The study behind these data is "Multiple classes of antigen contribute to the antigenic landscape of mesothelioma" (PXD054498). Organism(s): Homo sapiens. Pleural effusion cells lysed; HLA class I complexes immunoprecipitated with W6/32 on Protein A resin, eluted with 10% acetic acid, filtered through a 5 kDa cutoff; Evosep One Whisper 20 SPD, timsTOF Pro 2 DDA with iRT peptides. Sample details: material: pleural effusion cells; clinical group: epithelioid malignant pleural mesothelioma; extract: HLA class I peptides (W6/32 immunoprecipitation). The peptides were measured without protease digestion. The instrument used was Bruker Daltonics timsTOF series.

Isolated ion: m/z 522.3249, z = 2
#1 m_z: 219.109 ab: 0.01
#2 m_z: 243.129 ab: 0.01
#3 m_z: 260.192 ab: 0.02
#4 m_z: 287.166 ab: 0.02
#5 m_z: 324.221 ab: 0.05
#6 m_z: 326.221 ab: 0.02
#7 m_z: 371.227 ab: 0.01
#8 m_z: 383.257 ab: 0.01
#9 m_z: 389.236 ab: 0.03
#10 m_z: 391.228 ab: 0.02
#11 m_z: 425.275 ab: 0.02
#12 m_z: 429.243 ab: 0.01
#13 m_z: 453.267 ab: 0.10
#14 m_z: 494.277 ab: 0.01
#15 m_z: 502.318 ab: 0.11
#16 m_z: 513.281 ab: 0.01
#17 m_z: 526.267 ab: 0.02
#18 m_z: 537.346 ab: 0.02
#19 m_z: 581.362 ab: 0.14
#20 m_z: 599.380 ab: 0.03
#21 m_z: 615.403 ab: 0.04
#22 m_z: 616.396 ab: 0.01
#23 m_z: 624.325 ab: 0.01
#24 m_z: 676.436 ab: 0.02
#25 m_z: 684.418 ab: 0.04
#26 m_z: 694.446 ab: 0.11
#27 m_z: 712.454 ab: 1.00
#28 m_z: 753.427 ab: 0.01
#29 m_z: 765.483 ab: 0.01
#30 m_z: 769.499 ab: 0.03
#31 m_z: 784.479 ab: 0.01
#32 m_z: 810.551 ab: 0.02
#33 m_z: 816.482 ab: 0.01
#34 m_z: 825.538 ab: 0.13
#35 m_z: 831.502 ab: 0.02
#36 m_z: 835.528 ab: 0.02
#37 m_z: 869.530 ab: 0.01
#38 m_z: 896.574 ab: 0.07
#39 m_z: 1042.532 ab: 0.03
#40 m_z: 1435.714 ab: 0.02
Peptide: FAIPLIEKL (99%)
Mods: none
Calculated mass: 1042.6427 Da
Share of listed intensity explained: 80%
Backbone bonds with an ion: 7 of 8
Source protein: Nucleolar RNA helicase 2 (DDX21, Q9NR30)
Location: 240-248
Protein's organism: Homo sapiens
Observed mass: 1042.635 Da
Matched peaks: 260.192 = y2, 389.236 = y3, 502.318 = y4, 615.403 = y5, 712.454 = y6, 825.538 = y7, 896.574 = y8, 219.109 = b2, 429.243 = b4, 371.227 = y3-H2O, 694.446 = y6-H2O, 243.129 = internal IE, 324.221 = internal IPL, 453.267 = internal PLIE, 581.362 = internal PLIEK, 616.396 = y5 isotope